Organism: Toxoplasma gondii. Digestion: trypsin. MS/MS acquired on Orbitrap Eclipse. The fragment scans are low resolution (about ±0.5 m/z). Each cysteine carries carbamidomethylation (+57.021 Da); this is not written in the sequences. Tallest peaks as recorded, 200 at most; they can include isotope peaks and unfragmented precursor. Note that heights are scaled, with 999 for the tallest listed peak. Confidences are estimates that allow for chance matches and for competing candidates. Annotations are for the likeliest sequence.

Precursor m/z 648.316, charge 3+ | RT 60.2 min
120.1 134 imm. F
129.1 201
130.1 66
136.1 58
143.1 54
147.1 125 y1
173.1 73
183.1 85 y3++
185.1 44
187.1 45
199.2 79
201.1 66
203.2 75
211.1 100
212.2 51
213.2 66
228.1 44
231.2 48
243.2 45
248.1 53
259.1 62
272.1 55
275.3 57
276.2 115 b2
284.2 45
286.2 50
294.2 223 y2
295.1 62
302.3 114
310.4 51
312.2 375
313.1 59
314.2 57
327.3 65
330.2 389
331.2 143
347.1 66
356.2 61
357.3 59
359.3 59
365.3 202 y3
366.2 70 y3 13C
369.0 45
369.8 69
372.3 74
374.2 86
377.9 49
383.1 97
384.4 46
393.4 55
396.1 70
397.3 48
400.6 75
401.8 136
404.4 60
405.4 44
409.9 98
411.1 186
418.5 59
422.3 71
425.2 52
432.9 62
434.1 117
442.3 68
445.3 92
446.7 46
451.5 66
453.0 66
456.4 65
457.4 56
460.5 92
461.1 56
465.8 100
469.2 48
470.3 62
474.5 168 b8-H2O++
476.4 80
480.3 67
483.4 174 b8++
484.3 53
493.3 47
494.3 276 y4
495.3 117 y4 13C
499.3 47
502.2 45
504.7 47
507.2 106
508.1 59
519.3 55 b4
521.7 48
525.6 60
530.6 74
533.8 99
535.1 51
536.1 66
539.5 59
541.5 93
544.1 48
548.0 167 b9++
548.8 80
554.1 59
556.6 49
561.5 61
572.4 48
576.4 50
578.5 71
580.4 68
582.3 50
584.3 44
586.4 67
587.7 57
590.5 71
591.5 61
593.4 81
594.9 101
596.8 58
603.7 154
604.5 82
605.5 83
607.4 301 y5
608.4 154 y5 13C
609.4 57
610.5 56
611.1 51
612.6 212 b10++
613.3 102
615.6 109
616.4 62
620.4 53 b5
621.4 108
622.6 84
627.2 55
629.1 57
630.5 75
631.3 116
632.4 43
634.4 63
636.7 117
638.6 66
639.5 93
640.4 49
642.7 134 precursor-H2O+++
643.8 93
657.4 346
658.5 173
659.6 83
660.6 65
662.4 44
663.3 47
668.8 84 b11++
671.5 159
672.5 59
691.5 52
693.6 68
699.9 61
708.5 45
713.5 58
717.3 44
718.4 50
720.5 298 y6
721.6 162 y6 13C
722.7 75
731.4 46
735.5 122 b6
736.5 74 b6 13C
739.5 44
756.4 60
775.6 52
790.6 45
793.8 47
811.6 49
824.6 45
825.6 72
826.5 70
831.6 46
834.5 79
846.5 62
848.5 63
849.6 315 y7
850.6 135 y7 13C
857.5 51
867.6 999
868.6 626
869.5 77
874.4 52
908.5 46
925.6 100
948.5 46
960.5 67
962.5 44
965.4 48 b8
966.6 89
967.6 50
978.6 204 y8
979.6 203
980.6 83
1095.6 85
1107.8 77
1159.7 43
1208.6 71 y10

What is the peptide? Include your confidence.
KM(ox)KDTDTEEELIEAFK (0.99)

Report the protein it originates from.
Calmodulin (TGME49_249240, A0A125YS29), residues 76 to 91.